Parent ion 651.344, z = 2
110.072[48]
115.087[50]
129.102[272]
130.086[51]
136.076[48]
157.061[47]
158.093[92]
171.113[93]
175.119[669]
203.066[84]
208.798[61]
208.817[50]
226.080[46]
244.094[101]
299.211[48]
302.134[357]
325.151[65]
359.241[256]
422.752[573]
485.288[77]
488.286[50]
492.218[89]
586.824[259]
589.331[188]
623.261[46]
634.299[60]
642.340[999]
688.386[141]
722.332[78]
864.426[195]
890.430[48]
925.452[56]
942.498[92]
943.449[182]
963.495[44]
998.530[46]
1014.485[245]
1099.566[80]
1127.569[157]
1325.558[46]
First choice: ENVDRVTEALR
Probability correct: 99%
Modified residues: none
Molecular formula: C53H92N18O20
Protein: Alanine--glyoxylate aminotransferase (AGXT, P21549)
Species: Homo sapiens
Observed mass: 1300.673 Da
Order not shown by the fragments: V3-D4, R5-V6
Annotated peaks: 642.340 (p-H2O²⁺), 175.119 (y1), 422.752 (y7²⁺), 302.134 (TEA internal), 586.824 (y10²⁺), 359.241 (y3), 1014.485 (b9), 589.331 (y5), 943.449 (b8), 1127.569 (b10), 244.094 (b2), 158.093 (y1-NH3), 942.498 (y8-NH3), 325.151 (b3-H2O), 925.452 (b8-H2O), 488.286 (y4), 226.080 (b2-H2O)

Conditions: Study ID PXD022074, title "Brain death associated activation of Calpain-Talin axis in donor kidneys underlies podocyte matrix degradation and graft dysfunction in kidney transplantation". Sampled organism(s): Homo sapiens. Sample conditions: run type: fraction series; material: kidney cortex biopsy, pooled; fraction: gel slice 15. The proteins had been digested by trypsin. The mass spectrometer was Q Exactive HF.